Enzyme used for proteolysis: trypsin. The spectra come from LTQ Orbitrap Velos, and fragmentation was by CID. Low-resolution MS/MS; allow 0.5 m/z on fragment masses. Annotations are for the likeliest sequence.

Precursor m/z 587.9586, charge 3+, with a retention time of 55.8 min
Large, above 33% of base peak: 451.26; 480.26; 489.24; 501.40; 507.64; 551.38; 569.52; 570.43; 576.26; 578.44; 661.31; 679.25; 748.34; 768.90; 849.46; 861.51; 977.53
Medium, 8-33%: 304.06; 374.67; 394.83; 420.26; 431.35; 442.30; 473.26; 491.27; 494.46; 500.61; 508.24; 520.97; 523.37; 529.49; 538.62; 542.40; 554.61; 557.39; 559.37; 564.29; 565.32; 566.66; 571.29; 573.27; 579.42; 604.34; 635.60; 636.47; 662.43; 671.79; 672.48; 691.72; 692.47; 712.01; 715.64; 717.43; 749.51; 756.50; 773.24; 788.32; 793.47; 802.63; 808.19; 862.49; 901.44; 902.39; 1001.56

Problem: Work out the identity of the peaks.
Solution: 374.67 y8^2+; 394.83 b9^2+; 420.26 y4; 431.35 y9^2+; 451.26 b10^2+; 473.26 y5-H2O; 491.27 y5; 507.64 b11^2+; 523.37 y11^2+; 542.40 b12-H2O^2+; 551.38 b12^2+; 604.34 y6; 636.47 b14^2+; 661.31 y7; 662.43 y7 M+1; 671.79 b15^2+; 717.43 b8; 748.34 y8; 749.51 y8 M+1; 788.32 b9; 802.63 y17^2+; 861.51 y9; 862.49 y9 M+1; 901.44 b10; 902.39 b10 M+1

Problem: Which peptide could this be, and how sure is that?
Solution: ASSNDGANAILSGLADSAK
Estimated probability: 99%

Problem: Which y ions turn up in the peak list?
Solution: y4, y5, y6, y7, y8, y9, y11 and y17.

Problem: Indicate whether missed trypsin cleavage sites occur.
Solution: Zero missed sites.

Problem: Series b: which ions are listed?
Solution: b8, b9, b10, b11, b12, b14 and b15.